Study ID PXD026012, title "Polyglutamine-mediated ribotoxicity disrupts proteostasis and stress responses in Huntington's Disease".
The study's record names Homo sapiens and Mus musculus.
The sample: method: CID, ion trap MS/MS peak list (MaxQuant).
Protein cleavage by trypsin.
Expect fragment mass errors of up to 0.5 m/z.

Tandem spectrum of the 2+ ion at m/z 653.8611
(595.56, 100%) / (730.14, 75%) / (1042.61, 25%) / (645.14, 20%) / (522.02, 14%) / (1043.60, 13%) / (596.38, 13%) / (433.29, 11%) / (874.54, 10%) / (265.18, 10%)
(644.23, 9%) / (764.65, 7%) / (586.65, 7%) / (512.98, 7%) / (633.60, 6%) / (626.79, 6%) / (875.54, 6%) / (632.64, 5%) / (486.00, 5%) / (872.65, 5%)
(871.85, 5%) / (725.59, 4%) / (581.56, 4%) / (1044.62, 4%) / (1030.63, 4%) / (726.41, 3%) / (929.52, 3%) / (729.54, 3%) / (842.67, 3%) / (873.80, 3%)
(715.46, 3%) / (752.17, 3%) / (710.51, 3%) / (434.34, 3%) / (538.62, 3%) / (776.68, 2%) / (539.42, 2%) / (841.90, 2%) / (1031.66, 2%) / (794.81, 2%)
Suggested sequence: YLRPPNTSLFV, 99%
Mods: none
Error: -0.4 ppm
Bonds covered: 5 of 10
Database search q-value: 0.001
Observed mass: 1305.708 Da
Cleavage: one end was not made by the enzyme
Peak identities: 265.18: y(2) +FV | 874.54: y(8) | 1030.63: y(9) +R | 433.29: b(3) +YLR | 929.52: b(8) | 1042.61: b(9) +L | 522.02: b(9)++ | 595.56: b(10)++ +F | 645.14: precursor-H2O++ | 434.34: b(3) isotope | 875.54: y(8) isotope | 1031.66: y(9) isotope | 1043.60: b(9) isotope